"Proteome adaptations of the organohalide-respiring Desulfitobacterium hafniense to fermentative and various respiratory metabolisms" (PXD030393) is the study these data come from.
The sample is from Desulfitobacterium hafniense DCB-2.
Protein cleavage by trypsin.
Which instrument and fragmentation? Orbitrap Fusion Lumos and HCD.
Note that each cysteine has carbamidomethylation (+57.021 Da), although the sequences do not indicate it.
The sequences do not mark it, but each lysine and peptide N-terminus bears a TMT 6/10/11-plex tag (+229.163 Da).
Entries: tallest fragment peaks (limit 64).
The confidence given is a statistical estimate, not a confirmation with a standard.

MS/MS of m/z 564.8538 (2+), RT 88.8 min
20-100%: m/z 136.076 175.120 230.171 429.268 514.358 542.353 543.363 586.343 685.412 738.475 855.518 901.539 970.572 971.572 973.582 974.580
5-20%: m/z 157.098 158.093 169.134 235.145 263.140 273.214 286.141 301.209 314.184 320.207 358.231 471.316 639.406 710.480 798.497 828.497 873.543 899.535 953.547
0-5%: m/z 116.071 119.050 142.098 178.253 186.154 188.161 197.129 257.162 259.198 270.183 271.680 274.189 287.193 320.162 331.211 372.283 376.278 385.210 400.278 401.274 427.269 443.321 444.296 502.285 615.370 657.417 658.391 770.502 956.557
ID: AGLDVLGVR [0.99]
Molecular formula: C47[13C]4H90N13[15N]O14; Theoretical neutral mass: 1127.6865 Da; Precursor error: +5.8 ppm; Matched intensity: 35%; Protein match: Capsule synthesis protein CapA domain-containing protein (Dhaf_0820, B8FWZ7); Observed mass: 1127.693 Da; Residues the ladder does not order: none
Explained peaks:
ion	m/z
b4	586.343
y5	543.363
tag ion	230.171
b5	685.412
y1	175.120
b7	855.518
b1	301.209
b6	798.497
y8	828.497
y3-NH3	314.184
y1-NH3	158.093
a1	273.214
b3	471.316
b2	358.231
int. GLD	286.141
a5	657.417
y2-NH3	257.162
y4-NH3	427.269
y6	658.391
y3	331.211
a3	443.321
y4	444.296
int. VLG	270.183
int. GLDV	385.210
a6	770.502
y2	274.189